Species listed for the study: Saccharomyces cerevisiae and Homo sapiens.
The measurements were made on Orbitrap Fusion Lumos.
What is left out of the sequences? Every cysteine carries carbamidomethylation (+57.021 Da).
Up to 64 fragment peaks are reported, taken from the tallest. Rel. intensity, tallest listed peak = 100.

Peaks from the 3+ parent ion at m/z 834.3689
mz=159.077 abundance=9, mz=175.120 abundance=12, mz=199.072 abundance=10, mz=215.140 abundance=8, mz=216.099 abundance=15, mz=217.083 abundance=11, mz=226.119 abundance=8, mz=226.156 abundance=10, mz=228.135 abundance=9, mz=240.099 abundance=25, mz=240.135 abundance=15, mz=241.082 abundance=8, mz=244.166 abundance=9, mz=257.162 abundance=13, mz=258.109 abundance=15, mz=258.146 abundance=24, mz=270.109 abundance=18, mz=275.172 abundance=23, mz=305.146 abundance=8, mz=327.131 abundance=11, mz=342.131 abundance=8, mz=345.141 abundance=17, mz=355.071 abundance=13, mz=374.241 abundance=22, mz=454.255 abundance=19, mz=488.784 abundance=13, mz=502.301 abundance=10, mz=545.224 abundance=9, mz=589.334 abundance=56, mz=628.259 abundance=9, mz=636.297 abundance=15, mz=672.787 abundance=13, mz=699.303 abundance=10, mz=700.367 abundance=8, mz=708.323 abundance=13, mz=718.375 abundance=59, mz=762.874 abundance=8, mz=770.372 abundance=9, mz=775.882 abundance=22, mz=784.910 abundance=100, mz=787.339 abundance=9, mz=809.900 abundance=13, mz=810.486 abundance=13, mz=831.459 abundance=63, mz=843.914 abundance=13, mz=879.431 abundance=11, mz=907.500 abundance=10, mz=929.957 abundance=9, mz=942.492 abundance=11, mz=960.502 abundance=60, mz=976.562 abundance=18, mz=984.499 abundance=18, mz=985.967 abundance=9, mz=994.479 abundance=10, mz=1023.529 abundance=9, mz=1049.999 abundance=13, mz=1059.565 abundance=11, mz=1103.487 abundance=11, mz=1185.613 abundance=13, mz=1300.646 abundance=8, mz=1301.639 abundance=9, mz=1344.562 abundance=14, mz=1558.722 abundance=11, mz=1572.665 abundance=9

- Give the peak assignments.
  - 275.172: y2
- 374.241: y3
- 502.301: y4
- 589.334: y5
- 718.375: y6
- 831.459: y7
- 960.502: y8
- 1059.565: y9
- 159.077: b2
- 545.224: b5
- 1103.487: b10
- 257.162: y2-18
- 258.146: y2-17
- 700.367: y6-18
- 942.492: y8-18
- 1185.613: y11-98
- 1300.646: y12-98
- 1558.722: y14-98
- 843.914: y15-98^2+
- 879.431: y16-98^2+
- 929.957: y17-98^2+
- 994.479: y18-98^2+
- 270.109: b3-18
- 628.259: b6-18
- 699.303: b7-18
- 1344.562: b13-98
- 672.787: b13-98^2+
- 1572.665: b15-98
- 199.072: SE-18 internal
- 216.099: SQ internal
- 217.083: SE internal
- 228.135: QV internal
- 240.099: EQ-18 internal
- 258.109: EQ internal
- 327.131: SEQ-18 internal
- 345.141: SEQ internal
- 1301.639: y12-98 isotope

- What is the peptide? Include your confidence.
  {"ASEQETAKEEDGS[+79.9663]VELESQVQK": "99%"}

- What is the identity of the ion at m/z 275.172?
  The peak at m/z 275.172 is the ion y2, which here means the last 2 residues (QK), charge 1+.